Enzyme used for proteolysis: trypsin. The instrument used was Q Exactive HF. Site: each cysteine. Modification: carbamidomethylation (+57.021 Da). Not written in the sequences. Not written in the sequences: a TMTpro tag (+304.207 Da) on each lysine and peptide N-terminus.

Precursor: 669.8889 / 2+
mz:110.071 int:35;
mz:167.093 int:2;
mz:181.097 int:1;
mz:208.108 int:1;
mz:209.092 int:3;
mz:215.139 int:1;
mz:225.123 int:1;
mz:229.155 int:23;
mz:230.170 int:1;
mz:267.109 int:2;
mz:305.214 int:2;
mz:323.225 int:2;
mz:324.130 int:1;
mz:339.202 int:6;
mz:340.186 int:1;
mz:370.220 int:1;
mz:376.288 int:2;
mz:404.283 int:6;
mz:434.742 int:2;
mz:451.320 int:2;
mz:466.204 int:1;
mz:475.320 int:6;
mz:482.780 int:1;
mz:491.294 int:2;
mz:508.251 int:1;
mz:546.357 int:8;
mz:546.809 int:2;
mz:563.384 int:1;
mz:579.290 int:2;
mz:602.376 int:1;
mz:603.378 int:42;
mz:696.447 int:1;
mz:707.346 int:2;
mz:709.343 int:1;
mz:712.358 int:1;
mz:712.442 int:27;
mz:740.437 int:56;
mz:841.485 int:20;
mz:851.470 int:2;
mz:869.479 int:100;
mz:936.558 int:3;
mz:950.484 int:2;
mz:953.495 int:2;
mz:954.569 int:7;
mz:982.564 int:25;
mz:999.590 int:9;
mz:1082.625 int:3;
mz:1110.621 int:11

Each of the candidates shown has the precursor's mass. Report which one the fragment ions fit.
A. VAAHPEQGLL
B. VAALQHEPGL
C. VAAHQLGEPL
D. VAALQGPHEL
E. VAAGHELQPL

The answer is E. Count the b and y ions that match: 3 for A, 3 for B, 6 for C, 3 for D and 9 for E.

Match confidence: near certain, 99%
Annotation: 110.071 [immonium H] | 229.155 [y2] | 267.109 [internal HE] | 305.214 [tag ion] | 324.130 [internal GHE] | 339.202 [y3-H2O] | 340.186 [y3-NH3] | 376.288 [a1] | 404.283 [b1] | 475.320 [b2] | 482.780 [b7-H2O++] | 508.251 [internal HELQ] | 546.357 [b3] | 546.809 [b8-H2O++] | 603.378 [b4] | 712.442 [a5] | 740.437 [b5] | 841.485 [a6] | 851.470 [b6-H2O] | 869.479 [b6] | 954.569 [a7] | 982.564 [b7] | 1082.625 [a8] | 1110.621 [b8]